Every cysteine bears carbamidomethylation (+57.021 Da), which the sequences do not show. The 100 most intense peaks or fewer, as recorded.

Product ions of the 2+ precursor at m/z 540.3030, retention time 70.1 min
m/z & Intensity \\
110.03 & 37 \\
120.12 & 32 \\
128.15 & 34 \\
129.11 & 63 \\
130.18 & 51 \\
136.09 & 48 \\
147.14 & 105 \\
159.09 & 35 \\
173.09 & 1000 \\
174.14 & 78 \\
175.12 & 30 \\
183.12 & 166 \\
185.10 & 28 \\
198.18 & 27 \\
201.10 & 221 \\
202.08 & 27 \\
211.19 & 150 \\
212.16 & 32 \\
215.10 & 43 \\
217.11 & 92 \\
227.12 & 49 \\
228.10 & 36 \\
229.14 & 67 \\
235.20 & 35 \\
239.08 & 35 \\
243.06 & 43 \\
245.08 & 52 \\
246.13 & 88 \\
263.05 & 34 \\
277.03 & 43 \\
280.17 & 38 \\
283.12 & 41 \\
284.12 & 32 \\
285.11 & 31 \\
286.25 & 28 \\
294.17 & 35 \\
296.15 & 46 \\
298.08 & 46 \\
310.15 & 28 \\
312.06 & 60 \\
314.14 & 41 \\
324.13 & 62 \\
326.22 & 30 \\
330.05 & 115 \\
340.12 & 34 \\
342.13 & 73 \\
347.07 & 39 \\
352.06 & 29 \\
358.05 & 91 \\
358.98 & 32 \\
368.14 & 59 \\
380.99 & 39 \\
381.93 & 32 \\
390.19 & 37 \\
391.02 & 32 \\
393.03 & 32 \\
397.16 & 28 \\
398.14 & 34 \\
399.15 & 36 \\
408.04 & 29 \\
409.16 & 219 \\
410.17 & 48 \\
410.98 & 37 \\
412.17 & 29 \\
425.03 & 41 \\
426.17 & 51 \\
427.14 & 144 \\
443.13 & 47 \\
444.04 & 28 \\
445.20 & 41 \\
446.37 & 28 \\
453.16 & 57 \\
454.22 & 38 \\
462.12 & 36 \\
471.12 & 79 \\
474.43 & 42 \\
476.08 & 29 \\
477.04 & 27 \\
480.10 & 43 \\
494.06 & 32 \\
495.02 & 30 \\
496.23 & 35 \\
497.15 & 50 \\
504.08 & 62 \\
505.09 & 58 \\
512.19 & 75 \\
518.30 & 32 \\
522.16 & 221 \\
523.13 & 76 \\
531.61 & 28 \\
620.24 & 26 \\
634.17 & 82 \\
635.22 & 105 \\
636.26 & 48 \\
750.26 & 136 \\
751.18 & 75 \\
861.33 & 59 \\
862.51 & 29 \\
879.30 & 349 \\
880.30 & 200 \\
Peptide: SLEDLLYVK (confidence 99%)
Elemental formula: C50H82N10O16; Theoretical neutral mass: 1078.5910 Da; Share of listed intensity explained: 51%; Bond coverage: 7 of 8; Source protein: V-type proton ATPase subunit (PBANKA_1328100, A0A509AWV7); Position in protein: 316-324; Residues whose order the peaks leave open: S1-L2
Identified fragments: Imm-Y (136.09) | y1 (147.14) | a2 (173.09) | b2-H2O (183.12) | b2 (201.10) | y2 (246.13) | b3-H2O (312.06) | b3 (330.05) | y3 (409.16) | y3 iso1 (410.17) | b4-H2O (427.14) | b4 (445.20) | y4 (522.16) | y4 iso1 (523.13) | y5 (635.22) | y5 iso1 (636.26) | y6 (750.26) | y6 iso1 (751.18) | y7-H2O (861.33) | y7-H2O iso1 (862.51) | y7 (879.30) | y7 iso1 (880.30)

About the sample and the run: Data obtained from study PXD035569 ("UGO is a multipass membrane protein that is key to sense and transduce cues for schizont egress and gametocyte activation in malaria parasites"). The biological material was derived from Plasmodium berghei ANKA. Sample details: strain: ANKA; material: purified gametocytes; extract: co-immunoprecipitation, on-bead trypsin digest. Enzyme used for proteolysis: trypsin. The instrument used was Orbitrap Fusion Lumos. Fragment m/z values are accurate only to about 0.5.